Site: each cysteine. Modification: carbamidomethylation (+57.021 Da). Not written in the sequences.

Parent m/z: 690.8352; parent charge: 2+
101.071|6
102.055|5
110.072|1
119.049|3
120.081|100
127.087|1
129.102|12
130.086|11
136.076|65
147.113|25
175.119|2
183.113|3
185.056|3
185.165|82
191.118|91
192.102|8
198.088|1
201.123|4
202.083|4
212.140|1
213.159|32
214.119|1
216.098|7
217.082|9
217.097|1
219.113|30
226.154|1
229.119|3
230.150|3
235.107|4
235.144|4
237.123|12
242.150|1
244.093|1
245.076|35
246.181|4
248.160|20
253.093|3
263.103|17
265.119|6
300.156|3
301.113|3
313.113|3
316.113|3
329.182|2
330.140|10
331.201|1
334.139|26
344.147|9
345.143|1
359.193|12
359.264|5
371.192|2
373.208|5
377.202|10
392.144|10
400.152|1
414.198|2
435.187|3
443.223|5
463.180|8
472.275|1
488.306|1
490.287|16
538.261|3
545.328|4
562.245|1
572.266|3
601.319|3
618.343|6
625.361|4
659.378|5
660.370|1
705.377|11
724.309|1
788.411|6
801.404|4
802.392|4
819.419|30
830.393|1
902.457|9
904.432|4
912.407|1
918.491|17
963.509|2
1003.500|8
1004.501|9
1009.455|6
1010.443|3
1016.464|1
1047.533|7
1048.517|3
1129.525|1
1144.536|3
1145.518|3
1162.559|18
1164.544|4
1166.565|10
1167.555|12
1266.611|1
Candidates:
1. AFDEVNSQLETK (prob. 0.99)
Theoretical neutral mass: 1379.6569 Da; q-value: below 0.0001; Source protein: ATP synthase subunit d, mitochondrial (LOC100500032, C6SZJ2); Residues: 43-54; Taxon: Glycine max; Residues the ladder does not order: A1-F2
Matched peaks:
imm F	120.08
a(2)+	191.12
internal DE	245.08
y(7)+	819.42
b(2)+	219.11
b(3)+	334.14
y(1)+	147.11
y(2)+	248.16
y(10)+	1162.56
y(8)+	918.49
internal FD	263.10
y(4)+	490.29
y(1)-H2O+	129.10
y(3)-H2O+	359.19
y(1)-NH3+	130.09
y(6)+	705.38
y(3)+	377.20
internal NSQ	330.14
internal FDE	392.14
internal DE-CO	217.08
internal DEV	344.15
b(4)+	463.18
internal SQ	216.10
y(9)+	1047.53
imm Q	101.07
y(5)+	618.34
internal NSQL	443.22
imm E	102.06
y(7)-NH3+	802.39
internal EV-CO	201.12
internal FD-CO	235.11
internal NS	202.08
y(7)-H2O+	801.40
a(4)+	435.19
y(2)-H2O+	230.15
y(5)-NH3+	601.32
internal EV	229.12
y(10)-H2O+	1144.54
internal QLE	371.19
internal SQL	329.18
b(5)+	562.25
y(4)-H2O+	472.28
internal QL	242.15
internal VN	214.12
internal SQ-H2O	198.09
Probably co-isolated: LVYTNENGEIVK/2 at m/z 689.86, with b(2)+ 213.16, y(2)+ 246.18, y(3)+ 359.26, y(4)+ 488.31, y(5)+ 545.33, y(7)+ 788.41, y(8)+ 902.46, y(9)+ 1003.50, y(10)+ 1166.57

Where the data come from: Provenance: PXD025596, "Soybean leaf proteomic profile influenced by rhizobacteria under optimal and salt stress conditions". Biological source: Glycine max. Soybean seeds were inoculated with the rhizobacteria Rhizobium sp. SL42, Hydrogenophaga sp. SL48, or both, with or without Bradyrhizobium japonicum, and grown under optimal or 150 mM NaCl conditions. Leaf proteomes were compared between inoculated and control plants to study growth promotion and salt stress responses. Leaf protein extracted with a plant total protein kit after methanol/acetone washes, tryptic digestion, shotgun LC-MS/MS on Orbitrap, Mascot search against soybean RefSeq. Experimental condition: material: leaf; setting: growth chamber, vermiculite; time: 28 days after planting. enzyme=trypsin. Acquisition instrument: Q Exactive HF.